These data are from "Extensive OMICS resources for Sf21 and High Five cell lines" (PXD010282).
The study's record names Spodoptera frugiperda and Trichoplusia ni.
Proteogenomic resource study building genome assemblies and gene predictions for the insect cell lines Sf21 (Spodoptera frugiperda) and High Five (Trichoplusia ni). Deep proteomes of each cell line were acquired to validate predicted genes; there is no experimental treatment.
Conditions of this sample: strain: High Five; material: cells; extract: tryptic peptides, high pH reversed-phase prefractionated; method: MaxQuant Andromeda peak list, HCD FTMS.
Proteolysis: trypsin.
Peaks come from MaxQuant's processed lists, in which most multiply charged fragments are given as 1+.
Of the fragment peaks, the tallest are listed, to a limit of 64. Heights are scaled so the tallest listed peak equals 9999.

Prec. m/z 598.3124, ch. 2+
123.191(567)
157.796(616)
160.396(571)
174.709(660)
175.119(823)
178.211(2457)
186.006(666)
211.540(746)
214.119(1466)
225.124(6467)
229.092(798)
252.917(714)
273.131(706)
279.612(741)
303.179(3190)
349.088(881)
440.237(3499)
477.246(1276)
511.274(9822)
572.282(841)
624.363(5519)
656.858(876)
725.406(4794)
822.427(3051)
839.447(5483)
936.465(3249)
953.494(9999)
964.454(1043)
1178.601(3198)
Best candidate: (ac)-TVNNTIAHQR, probability 0.99
Precursor mass error: -0.2 ppm
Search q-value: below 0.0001
Observed mass: 1194.610 Da
Fragment matches:
123.191(567) <?>
157.796(616) <?>
160.396(571) <?>
174.709(660) <?>
175.119(823) <y1>
178.211(2457) <?>
186.006(666) <?>
211.540(746) <?>
214.119(1466) <internal VN>
225.124(6467) <b2-H2O>
229.092(798) <internal NN>
252.917(714) <?>
273.131(706) <?>
279.612(741) <?>
303.179(3190) <y2>
349.088(881) <?>
440.237(3499) <y3>
477.246(1276) <y8++>
511.274(9822) <y4>
572.282(841) <?>
624.363(5519) <y5>
656.858(876) <?>
725.406(4794) <y6>
822.427(3051) <y7-NH3>
839.447(5483) <y7>
936.465(3249) <y8-NH3>
953.494(9999) <y8>
964.454(1043) <?>
1178.601(3198) <?>